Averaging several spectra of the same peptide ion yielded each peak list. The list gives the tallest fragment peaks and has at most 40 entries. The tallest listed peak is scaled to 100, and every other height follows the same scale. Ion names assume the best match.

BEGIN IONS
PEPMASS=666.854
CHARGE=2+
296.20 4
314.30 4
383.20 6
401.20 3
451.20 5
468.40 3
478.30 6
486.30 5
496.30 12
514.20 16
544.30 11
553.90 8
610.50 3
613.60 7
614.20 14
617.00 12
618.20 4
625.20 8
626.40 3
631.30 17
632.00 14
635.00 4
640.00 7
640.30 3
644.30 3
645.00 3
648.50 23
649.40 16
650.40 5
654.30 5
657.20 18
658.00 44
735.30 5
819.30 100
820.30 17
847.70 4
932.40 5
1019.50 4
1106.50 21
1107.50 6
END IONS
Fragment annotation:
819.30 → y8+
932.40 → y9+ +L
1019.50 → y10+ +S
1106.50 → y11+ +S
553.90 → y11++
610.50 → y12++ +L
314.30 → b3+ +ILS
401.20 → b4+ +S
514.20 → b5+ +L
296.20 → b3-H2O+
383.20 → b4-H2O+
496.30 → b5-H2O+
486.30 → a5+
658.00 → parent-H2O++
820.30 → y8+ isotope
1107.50 → y11+ isotope
Proposed peptides: {"ILSSLPSSNASEK": 0.99}
Modifications: none | Elemental formula: C56H97N15O22 | Monoisotopic mass: 1331.6933 Da | Matched intensity: 56% | Bonds covered: 5 of 12 | From protein: Pre-mRNA-splicing ATP-dependent RNA helicase prp28 (prp28, Q9Y7T7)

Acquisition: Sample: Schizosaccharomyces pombe. Fragmentation | CID. Fragment tolerance: 0.5 m/z.